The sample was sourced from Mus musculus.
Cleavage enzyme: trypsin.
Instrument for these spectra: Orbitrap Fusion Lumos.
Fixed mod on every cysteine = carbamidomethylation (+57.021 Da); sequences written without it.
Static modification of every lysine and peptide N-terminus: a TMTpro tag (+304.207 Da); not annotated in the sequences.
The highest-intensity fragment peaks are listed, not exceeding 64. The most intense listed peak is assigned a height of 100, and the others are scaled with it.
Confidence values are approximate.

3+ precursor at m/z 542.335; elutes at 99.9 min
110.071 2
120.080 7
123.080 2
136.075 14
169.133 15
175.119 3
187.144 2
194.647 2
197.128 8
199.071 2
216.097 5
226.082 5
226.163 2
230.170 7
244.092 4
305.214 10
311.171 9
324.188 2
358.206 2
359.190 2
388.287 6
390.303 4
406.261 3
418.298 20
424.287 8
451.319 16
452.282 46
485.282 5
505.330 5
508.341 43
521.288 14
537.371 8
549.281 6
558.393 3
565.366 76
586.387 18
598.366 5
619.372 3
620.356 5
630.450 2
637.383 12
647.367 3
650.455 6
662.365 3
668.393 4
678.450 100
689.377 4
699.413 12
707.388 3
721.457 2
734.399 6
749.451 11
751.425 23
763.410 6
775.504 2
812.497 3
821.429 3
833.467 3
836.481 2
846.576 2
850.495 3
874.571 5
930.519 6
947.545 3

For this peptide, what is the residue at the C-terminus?
Lysine (K).

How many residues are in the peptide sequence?
Length: 9 residues.

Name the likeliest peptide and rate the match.
FILPVNEGK
Estimated probability: 0.99

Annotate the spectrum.
678.45	b3+
565.37	b2+
452.28	b1+
508.34	y2+
751.43	y4+
451.32	y1+
169.13	PV-CO internal
637.38	y3+
305.21	whole tag
311.17	PVN internal
537.37	a2+
424.29	a1+
197.13	PV internal
120.08	F immonium
930.52	y6-NH3+
650.46	a3+
734.40	y4-NH3+
620.36	y3-NH3+
874.57	b5+
216.10	NE-CO internal
226.08	NE-H2O internal
244.09	NE internal
833.47	y5-NH3+
619.37	y3-H2O+
850.50	y5+
947.55	y6+
846.58	a5+
775.50	b4+
226.16	y1++

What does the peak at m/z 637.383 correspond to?
That's y3+ at m/z 637.383, in other words the last 3 residues (EGK), charge 1+.